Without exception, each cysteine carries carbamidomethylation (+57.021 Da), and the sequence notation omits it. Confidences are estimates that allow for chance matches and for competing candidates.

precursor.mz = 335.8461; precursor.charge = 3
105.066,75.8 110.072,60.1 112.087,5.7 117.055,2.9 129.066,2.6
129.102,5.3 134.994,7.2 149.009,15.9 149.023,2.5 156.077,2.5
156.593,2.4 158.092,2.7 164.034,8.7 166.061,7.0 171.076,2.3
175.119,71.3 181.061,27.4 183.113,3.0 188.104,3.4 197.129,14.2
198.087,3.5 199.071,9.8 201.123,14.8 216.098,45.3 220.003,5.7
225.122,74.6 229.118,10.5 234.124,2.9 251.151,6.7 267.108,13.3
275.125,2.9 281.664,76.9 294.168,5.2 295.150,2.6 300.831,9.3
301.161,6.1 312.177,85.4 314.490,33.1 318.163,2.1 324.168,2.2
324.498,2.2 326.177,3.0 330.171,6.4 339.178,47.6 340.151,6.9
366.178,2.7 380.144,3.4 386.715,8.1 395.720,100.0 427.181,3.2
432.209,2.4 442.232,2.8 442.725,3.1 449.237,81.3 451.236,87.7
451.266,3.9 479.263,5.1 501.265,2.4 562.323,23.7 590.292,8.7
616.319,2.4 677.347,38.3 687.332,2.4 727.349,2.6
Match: SQLDIHHR
How sure: 0.99
Modifications: none | Chemical formula: C42H68N16O13 | Monoisotopic mass: 1004.5152 Da | Precursor error: +1.3 ppm | Matched intensity: 75% | Bonds covered: 6 of 7 | From protein: Zinc finger protein 175 (ZNF175, Q9Y473) | Species: Homo sapiens | Order not shown by the fragments: S1-Q2
Assignments: 395.720 (y6^2), 451.236 (y7-17^2), 312.177 (y2), 449.237 (y3), 281.664 (y4^2), 225.122 (y3^2), 175.119 (y1), 110.072 (immonium H), 339.178 (y5^2), 216.098 (b2), 677.347 (y5), 562.323 (y4), 201.123 (LD-28 internal), 229.118 (LD internal), 199.071 (b2-17), 386.715 (y6-18^2), 251.151 (IH internal), 330.171 (p-17^3), 112.087 (immonium R-17), 294.168 (y2-18), 479.263 (LDIH internal), 198.087 (b2-18), 188.104 (a2), 427.181 (b4-17), 275.125 (HH internal), 158.092 (y1-17), 366.178 (DIH internal), 295.150 (y2-17), 156.593 (y2^2), 432.209 (y3-17)

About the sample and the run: Sampled organism(s): Homo sapiens. Sample conditions: strain: U2OS; material: cells; method: Q Exactive HF; fraction: F2. The protein sample was treated with trypsin for digestion. Fragmentation used: HCD.